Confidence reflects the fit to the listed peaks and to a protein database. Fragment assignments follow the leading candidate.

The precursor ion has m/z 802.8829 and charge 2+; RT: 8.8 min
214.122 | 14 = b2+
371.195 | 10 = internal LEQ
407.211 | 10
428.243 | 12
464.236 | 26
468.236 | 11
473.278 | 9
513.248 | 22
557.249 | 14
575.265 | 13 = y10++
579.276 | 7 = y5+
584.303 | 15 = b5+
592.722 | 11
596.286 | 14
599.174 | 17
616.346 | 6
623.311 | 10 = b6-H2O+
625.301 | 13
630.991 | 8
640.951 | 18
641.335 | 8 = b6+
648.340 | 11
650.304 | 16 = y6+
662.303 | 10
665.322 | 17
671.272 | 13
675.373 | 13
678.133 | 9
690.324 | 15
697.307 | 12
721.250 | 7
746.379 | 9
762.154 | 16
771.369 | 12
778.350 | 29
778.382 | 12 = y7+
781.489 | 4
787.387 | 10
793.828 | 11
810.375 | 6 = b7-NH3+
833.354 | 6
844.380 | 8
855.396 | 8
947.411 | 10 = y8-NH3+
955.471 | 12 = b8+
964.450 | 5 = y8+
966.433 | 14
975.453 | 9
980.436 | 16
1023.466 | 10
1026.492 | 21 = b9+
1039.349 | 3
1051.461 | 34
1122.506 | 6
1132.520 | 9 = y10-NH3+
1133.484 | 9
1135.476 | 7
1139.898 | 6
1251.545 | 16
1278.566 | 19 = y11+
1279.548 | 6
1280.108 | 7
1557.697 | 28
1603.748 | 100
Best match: (cam)-GVLEQGWQADSTTR 70%
Observed mass: 1603.751 Da

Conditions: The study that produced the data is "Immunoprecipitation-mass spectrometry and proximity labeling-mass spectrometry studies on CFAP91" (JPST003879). Organism: Mus musculus. Sample conditions: method: nanoLC-MS/MS, timsTOF Pro. Digested with trypsin.